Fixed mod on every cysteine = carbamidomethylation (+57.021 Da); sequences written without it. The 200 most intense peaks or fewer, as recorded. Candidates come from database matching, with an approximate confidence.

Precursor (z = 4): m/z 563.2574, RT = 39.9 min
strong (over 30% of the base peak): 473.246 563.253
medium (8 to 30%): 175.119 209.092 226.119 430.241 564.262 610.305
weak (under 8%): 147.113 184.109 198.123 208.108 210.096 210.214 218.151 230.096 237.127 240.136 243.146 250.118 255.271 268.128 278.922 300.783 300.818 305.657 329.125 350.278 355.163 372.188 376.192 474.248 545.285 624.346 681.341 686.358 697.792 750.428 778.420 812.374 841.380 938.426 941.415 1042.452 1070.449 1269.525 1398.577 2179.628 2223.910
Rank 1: NKEWRPQDEEPCAHPNSR (very strong)
PTMs: only the fixed ones; Elemental formula: C93H140N32O32S; Share of listed intensity explained: 62%; Bonds covered: 9 of 17; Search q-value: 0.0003; Measured neutral mass: 2249.000 Da
Peak identities:
- y1, 175.119
- y3, 376.192
- y4, 473.246
- y4^2, 237.127
- y5, 610.305
- y5^2, 305.657
- y6, 681.341
- y7, 841.380
- y8, 938.426
- b2, 243.146
- b3, 372.188
- b2-NH3, 226.119
- b3-NH3, 355.163
- precursor^4, 563.253
- PCA internal, 329.125
- y4+i, 474.248
Probable second peptide in the scan: RPLEQPGPEQQPSAR/3 at m/z 563.96, with y4 430.241, b5 624.346, y6 686.358, b7 778.420

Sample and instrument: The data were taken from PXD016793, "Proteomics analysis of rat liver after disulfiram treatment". Source species: Rattus norvegicus. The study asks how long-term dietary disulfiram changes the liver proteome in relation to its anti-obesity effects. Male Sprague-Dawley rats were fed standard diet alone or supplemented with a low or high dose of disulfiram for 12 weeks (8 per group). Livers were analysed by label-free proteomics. The proteins underwent trypsin digestion. Fragment spectra were generated by HCD and measured on Q Exactive.